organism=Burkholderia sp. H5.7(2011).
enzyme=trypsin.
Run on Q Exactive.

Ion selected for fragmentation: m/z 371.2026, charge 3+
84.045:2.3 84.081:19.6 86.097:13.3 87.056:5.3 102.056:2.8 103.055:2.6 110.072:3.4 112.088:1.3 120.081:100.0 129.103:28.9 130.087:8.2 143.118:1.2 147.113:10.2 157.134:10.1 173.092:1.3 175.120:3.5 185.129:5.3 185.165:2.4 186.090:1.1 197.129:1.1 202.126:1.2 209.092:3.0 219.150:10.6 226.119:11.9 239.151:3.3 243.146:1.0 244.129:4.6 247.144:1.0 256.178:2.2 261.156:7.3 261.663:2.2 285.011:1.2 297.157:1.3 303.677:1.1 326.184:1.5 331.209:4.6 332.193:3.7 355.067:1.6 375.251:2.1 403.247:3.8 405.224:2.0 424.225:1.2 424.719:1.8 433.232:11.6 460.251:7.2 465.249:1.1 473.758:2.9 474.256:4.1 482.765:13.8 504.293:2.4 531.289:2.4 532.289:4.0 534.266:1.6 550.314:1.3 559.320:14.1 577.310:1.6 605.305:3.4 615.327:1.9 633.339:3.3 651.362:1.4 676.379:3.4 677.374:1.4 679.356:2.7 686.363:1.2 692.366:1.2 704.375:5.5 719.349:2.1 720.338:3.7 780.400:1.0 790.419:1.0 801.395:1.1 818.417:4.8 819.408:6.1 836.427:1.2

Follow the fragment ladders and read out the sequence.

The 3+ precursor ion, m/z 371.2026, has neutral mass 1110.586 Da.

y fragments, read from the C-terminus, starting with one water and one proton (19.018):
y1 147.113: +128.095 = K
y2 261.156: +114.043 = N
y3 332.193: +71.037 = A
Step from the final y ion to the whole peptide (MH+): 779.40 = an unresolved gap

b ladder from the N-terminus, baseline proton = 1.007:
b2 247.144: +246.137 = possibly F + V
b3 403.247: +156.103 = R
b4 550.314: +147.067 = F
b5 679.356: +129.042 = E
b6 780.400: +101.044 = T
Delta mass, final b ion to full peptide (MH+ minus water): 313.18 = an unresolved gap

Sequence with mass gaps: [gap 246.137]RFETANK.

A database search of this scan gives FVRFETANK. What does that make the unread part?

The gap of 246.137 is FV, calculated 246.137.
The peptide's calculated mass is 1110.582 Da.

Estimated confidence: confident
Assignments: 84.045 E-18 immonium; 84.081 K-17 immonium; 87.056 N immonium; 102.056 E immonium; 112.088 R-17 immonium; 120.081 F immonium; 129.103 y1-18; 130.087 y1-17; 147.113 y1; 173.092 internal-TA; 202.126 b3^2; 219.150 a2; 243.146 y2-18; 244.129 y2-17; 247.144 b2; 256.178 internal-VR; 261.156 y2; 332.193 y3; 375.251 a3; 403.247 b3; 424.225 y7-18^2; 424.719 y7-17^2; 473.758 y8-18^2; 474.256 y8-17^2; 482.765 y8^2; 532.289 internal-VRFE; 534.266 internal-RFET; 550.314 b4; 651.362 a5; 679.356 b5; 780.400 b6